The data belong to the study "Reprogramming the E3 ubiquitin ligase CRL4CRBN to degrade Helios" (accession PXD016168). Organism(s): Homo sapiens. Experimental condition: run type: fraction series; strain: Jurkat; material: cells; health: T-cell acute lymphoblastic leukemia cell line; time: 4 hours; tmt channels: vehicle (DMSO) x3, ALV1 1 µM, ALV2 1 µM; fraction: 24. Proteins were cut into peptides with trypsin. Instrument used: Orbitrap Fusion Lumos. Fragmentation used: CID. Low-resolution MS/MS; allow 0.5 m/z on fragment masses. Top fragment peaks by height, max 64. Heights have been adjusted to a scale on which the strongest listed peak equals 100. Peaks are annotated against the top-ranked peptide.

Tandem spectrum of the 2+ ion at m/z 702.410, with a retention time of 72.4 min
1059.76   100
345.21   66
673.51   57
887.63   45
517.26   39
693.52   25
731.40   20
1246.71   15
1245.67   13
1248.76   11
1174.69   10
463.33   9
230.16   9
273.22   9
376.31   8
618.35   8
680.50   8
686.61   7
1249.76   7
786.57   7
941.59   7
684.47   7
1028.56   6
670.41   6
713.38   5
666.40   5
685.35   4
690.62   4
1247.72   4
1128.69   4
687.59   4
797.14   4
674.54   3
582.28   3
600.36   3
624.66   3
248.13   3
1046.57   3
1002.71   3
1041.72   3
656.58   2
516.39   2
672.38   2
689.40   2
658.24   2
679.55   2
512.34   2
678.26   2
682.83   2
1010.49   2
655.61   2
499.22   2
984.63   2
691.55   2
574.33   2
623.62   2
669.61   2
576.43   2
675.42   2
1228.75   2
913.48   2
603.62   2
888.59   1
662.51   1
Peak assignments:
376.31	y1
463.33	y2
576.43	y3
689.40	y4
1002.71	y7
1059.76	y8
345.21	b1
941.59	b7
1028.56	b8
672.38	y4-NH3
984.63	y7-H2O
1041.72	y8-H2O
693.52	parent-H2O++
Likeliest peptide: [TMT6plex]-DGPDTLLSK[TMT6plex], 65%; else [TMT6plex]-DGDPTLLSK[TMT6plex], 25%; else [TMT6plex]-DGPTDLLSK[TMT6plex], 5%
Measured neutral mass: 1402.805 Da